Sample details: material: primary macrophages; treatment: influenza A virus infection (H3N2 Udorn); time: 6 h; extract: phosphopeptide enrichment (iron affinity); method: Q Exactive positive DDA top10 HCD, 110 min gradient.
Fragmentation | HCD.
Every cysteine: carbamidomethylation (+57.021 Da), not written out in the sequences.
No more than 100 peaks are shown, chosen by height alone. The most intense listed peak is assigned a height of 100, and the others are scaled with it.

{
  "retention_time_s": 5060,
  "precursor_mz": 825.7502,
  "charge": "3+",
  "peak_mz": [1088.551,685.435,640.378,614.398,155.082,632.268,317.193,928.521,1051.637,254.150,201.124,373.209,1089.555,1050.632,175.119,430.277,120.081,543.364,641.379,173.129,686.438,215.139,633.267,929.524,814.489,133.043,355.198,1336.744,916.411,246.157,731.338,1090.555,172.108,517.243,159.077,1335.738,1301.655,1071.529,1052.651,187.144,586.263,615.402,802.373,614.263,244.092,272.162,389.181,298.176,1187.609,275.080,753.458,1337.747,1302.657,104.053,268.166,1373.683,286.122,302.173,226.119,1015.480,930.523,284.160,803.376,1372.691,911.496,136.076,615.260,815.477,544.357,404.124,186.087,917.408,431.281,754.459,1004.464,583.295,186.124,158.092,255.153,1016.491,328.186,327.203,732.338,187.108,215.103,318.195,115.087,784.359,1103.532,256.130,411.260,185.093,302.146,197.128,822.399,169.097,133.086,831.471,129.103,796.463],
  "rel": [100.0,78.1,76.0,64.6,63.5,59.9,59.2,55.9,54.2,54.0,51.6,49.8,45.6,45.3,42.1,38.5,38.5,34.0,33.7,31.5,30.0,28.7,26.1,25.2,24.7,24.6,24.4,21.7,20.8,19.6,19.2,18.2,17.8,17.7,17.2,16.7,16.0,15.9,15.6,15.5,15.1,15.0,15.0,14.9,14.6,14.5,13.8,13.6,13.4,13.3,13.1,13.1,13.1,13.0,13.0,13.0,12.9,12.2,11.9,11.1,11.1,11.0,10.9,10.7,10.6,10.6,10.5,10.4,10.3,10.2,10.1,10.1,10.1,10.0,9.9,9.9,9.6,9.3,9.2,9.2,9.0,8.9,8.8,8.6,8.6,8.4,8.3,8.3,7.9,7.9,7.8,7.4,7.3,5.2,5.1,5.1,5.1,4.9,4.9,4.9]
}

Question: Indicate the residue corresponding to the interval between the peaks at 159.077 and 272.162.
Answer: The interval measures 113.085 and matches leucine or isoleucine (L/I), residue mass 113.084.

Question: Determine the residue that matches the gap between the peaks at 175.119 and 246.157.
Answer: The separation is 71.038, consistent with alanine (A) at residue mass 71.037.

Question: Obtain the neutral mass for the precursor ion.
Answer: The calculation (m/z − 1.00728) × 3 returns 2474.229 Da.

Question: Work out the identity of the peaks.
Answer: 175.119: y1, 246.157: y2, 317.193: y3, 430.277: y4, 543.364: y5, 614.398: y6, 685.435: y7, 814.489: y8, 928.521: y9, 1088.551: y10, 1187.609: y11, 1301.655: y12, 1372.691: y13, 159.077: b2, 272.162: b3, 373.209: b4, 1004.464: b11, 1103.532: b12, 158.092: y1-NH3, 796.463: y8-H2O, 911.496: y9-NH3, 1071.529: y10-NH3, 254.150: b3-H2O, 355.198: b4-H2O, 155.082: internal PG, 173.129: internal SL-CO, 186.087: internal AN, 187.108: internal DV-CO, 187.144: internal LT-CO, 197.128: internal LT-H2O, 201.124: internal SL, 215.103: internal DV, 215.139: internal LT, 244.092: internal NE, 256.130: internal TPG, 275.080: internal CN, 284.160: internal SLT-H2O, 302.173: internal SLT, 389.181: internal PGFS, 404.124: internal CNE, 517.243: internal PGFSGA, 120.081: F immonium, 133.043: C(cam) immonium, 255.153: b3-H2O 13C, 318.195: y3 13C, 431.281: y4 13C, 615.402: y6 13C, 686.438: y7 13C, 929.524: y9 13C, 930.523: y9 13C2, 1089.555: y10 13C, 1090.555: y10 13C2, 1302.657: y12 13C, 1373.683: y13 13C

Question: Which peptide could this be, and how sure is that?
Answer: ASLTPGFSGADVANVCNEAALIAAR
Confidence in the match: confident, 99%
Lower-ranked matches: -

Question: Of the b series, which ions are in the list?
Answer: b2, b3, b4, b11 and b12.

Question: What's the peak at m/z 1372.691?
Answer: At m/z 1372.691: y13, corresponding to the last 13 residues (ANVCNEAALIAAR), charge 1+.

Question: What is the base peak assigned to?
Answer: The ion observed at m/z 1088.551 is y10. It represents the last 10 residues (CNEAALIAAR), charge 1+.

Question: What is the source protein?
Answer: Mitochondrial inner membrane m-AAA protease component AFG3L2 (AFG3L2, Q9Y4W6), residues 510 to 534.